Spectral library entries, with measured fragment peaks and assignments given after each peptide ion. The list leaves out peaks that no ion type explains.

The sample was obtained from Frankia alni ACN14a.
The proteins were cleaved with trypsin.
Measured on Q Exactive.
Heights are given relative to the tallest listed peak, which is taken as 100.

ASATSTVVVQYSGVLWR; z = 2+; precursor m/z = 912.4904
[159.08,8](b2+) [173.09,6](internal AT) [175.12,31](y1+) [212.10,14](b3-H2O+)
[213.16,8](internal VL) [313.15,8](b4-H2O+) [331.16,14](b4+) [361.20,12](y2+)
[400.18,7](b5-H2O+) [501.23,9](b6-H2O+) [600.30,17](b7-H2O+) [630.38,15](y5+)
[699.37,9](b8-H2O+) [717.40,25](y6+) [880.47,42](y7+) [991.50,8](y8-NH3+)
[1008.53,58](y8+) [1107.60,86](y9+) [1206.66,100](y10+) [1305.73,31](y11+)
[1406.78,22](y12+) [1493.82,17](y13+)
Match probability: 99%

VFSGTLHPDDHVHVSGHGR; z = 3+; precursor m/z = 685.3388
[175.12,25](y1+) [209.14,16](internal HV-CO) [219.15,75](a2+) [237.13,13](internal HV)
[247.14,26](b2+) [375.20,38](y7++) [424.73,10](y8++) [426.22,14](y4+)
[465.17,17](internal HPDD) [493.26,17](y9++) [513.25,74](y5+) [550.77,12](y10++)
[603.29,20](y17+++) [603.78,9](b11++) [604.29,13](b11++ M+1) [608.29,9](y11++)
[612.32,56](y6+) [647.81,11](y12-H2O++) [648.31,12](y12-NH3++) [652.31,18](y18+++)
[656.81,100](y12++) [701.31,12](internal PDDHVH) [714.39,9](a7+) [716.33,21](y13-H2O++)
[725.34,44](y13++) [742.39,17](b7+) [749.38,75](y7+) [848.45,15](y8+)
[860.92,14](y16++) [895.44,12](y17-H2O++) [895.92,17](y17-NH3++) [904.43,57](y17++)
[977.98,11](y18++) [985.51,22](y9+) [1069.50,8](b10+) [1100.53,14](y10+)
[1206.56,15](b11+) [1305.63,8](b12+) [1312.61,57](y12+)
Match probability: 99%

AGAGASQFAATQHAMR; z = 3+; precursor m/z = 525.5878
[110.07,15](H immonium) [120.08,20](F immonium) [129.07,100](b2+) [175.12,32](y1+)
[186.09,24](internal GAG) [191.12,7](internal FA-CO) [198.09,12](internal SQ-H2O) [200.10,31](b3+)
[216.10,61](internal SQ) [219.11,8](internal FA) [229.13,22](a4+) [257.12,25](b4+)
[269.13,6](internal ASQ-H2O) [276.13,7](internal QF) [287.14,7](internal ASQ) [300.17,12](a5+)
[306.16,11](y2+) [328.16,7](b5+) [344.16,6](internal GASQ) [363.17,13](internal SQF)
[372.19,11](y6++) [377.20,20](y3+) [407.70,17](y7++) [443.22,19](y8++)
[508.24,9](y9-NH3++) [514.26,37](y4+) [516.75,41](y9++) [571.78,15](y10-H2O++)
[572.27,24](y10-NH3++) [580.78,7](y10++) [615.30,8](y11-H2O++) [624.30,27](y11++)
[625.29,6](y5-NH3+) [642.31,26](y5+) [659.82,10](y12++) [688.33,16](y13++)
[743.36,52](y6+) [814.40,70](y7+) [885.44,85](y8+) [1032.50,59](y9+)
Match probability: 99%

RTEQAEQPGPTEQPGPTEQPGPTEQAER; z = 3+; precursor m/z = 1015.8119
[258.11,2](internal EQ) [328.15,3](internal PTE) [353.18,6](internal PGPT) [375.19,3](y3+)
[387.20,2](b3+) [456.21,10](internal PTEQ) [482.23,8](internal PGPTE) [492.74,20](y9++)
[499.25,13](b9++) [503.26,6](y4+) [548.26,2](y10-NH3++) [586.30,3](b5+)
[610.28,35](internal PGPTEQ) [632.29,2](y5+) [715.34,23](b6+) [717.83,2](b13-H2O++)
[720.34,11](y13++) [788.38,3](y15-H2O++) [788.87,6](y15-NH3++) [794.88,3](b15-H2O++)
[795.36,2](b15-NH3++) [797.38,53](y15++) [815.40,9](a7+) [830.40,7](y7+)
[843.40,83](b7+) [852.40,4](b16++) [887.42,10](y8+) [967.46,2](b18++)
[984.48,100](y9+) [997.48,20](b9+) [1093.50,3](y21-NH3++) [1094.52,3](b10+)
[1095.51,7](y10-NH3+) [1102.02,17](y21++) [1112.54,12](y10+) [1241.57,8](y11+)
[1324.61,25](b12+) [1342.62,2](y12+) [1424.68,16](a13+) [1434.67,2](b13-H2O+)
[1439.67,12](y13+) [1452.67,65](b13+) [1496.69,9](y14+) [1593.76,53](y15+)
[1606.74,7](b15+) [2061.92,3](b19+)
Match probability: 99%